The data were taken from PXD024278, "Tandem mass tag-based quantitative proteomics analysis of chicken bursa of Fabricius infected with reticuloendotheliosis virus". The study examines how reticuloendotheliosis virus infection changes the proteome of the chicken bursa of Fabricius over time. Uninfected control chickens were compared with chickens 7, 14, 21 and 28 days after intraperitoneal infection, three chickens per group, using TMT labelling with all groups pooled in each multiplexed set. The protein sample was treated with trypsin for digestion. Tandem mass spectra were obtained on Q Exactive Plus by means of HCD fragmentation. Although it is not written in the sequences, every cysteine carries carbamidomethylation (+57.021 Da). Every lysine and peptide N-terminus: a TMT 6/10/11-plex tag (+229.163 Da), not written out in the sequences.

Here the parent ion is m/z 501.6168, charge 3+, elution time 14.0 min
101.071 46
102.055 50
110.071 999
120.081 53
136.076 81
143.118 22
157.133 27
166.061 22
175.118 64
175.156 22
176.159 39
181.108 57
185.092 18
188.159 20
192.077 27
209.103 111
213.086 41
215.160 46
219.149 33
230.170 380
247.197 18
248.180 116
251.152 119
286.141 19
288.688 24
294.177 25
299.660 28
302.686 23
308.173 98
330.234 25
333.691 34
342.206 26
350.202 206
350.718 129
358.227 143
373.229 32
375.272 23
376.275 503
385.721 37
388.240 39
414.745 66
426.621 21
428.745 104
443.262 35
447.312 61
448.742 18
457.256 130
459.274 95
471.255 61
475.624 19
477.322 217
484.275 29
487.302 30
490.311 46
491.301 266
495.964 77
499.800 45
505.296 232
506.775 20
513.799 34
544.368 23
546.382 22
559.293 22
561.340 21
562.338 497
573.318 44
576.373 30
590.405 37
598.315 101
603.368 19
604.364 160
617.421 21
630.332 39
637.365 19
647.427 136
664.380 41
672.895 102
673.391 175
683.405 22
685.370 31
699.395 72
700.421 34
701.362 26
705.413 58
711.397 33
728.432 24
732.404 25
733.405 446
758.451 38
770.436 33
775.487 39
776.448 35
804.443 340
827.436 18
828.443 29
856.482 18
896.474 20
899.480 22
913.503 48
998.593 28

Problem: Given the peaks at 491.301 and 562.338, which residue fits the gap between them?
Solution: A difference of 71.037 is observed; it matches alanine (A), residue mass 71.037.

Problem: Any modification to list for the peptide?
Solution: None.

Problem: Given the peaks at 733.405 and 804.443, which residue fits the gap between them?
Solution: The gap equals 71.038 and corresponds to alanine (A), which has a residue mass of 71.037.

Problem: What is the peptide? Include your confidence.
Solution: QFVEAHADK, probability 99%

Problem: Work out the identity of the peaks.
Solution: imm(Q) at 101.071, imm(E) at 102.055, imm(H) at 110.071, imm(F) at 120.081, AH-CO internal at 181.108, AH internal at 209.103, cleaved tag at 230.170, a1 at 330.234, y4++ at 350.202, b1 at 358.227, y1 at 376.275, y5++ at 385.721, b6++ at 471.255, y2 at 491.301, b2 at 505.296, b7++ at 506.775, y3 at 562.338, a3 at 576.373, b3 at 604.364, y4 at 699.395, a4 at 705.413, b4 at 733.405, y5 at 770.436, a5 at 776.448, b5 at 804.443, y6 at 899.480

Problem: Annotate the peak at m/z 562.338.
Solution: The identity of the m/z 562.338 peak is y3: the last 3 residues (ADK), charge 1+.

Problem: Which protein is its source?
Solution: NEDD4-binding protein 1 (N4BP1, Q5ZLE9), residues 177 to 185.